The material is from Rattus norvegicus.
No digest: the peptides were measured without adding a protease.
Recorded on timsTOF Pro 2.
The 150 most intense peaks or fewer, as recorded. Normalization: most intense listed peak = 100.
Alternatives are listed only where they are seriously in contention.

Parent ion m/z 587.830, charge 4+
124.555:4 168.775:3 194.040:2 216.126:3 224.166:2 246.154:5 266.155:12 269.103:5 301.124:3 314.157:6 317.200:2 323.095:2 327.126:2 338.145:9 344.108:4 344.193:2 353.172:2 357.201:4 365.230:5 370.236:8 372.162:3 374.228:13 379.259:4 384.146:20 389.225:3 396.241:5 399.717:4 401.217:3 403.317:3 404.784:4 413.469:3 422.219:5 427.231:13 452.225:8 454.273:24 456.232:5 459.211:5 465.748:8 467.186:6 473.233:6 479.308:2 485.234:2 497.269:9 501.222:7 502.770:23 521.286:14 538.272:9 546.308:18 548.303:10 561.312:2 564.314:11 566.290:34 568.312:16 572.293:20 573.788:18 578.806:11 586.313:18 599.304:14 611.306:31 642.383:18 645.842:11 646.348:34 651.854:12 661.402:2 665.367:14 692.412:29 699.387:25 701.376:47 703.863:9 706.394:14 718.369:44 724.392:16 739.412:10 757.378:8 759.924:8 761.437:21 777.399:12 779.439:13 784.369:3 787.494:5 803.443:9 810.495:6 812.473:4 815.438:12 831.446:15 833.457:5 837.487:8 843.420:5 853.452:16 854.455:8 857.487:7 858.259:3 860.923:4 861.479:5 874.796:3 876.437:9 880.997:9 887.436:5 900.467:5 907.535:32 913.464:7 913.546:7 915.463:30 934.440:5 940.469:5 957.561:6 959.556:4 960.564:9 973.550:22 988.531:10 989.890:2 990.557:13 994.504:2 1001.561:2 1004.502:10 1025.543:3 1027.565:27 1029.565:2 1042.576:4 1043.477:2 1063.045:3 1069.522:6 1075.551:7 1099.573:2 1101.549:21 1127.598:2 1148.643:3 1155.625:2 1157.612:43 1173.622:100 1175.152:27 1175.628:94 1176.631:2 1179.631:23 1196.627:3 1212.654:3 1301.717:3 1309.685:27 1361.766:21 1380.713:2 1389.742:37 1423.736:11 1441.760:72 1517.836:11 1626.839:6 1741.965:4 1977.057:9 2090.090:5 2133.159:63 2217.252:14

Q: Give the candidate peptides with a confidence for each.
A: SKANIKHKPGGGDVKIESQKLN
Match probability: 99%

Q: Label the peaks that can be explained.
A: 1173.62 y10 | 1175.63 b12 | 1441.76 y14 | 2133.16 y20 | 718.37 y6 | 1157.61 b12-H2O | 1389.74 b14 | 907.54 b8 | 915.46 b18-NH3^2+ | 454.27 b8^2+ | 761.44 b7-H2O | 572.29 y5-NH3 | 384.15 internal PGGGD | 642.38 b6 | 831.45 y7 | 521.29 y9-NH3^2+ | 374.23 y3 | 779.44 b7 | 266.16 internal KH | 645.84 b13^2+ | 1423.74 y14-H2O | 578.81 y10-NH3^2+ | 1517.84 b15 | 739.41 b21^3+ | 497.27 b5-NH3 | 370.24 internal QKL | 473.23 internal ESQK | 357.20 y3-NH3 | 959.56 y8 | 1741.97 b17-H2O | 1212.65 y11-H2O | 216.13 b2 | 401.22 b4 | 1155.63 y10-H2O | 344.19 internal SQK | 1176.63 b12 13C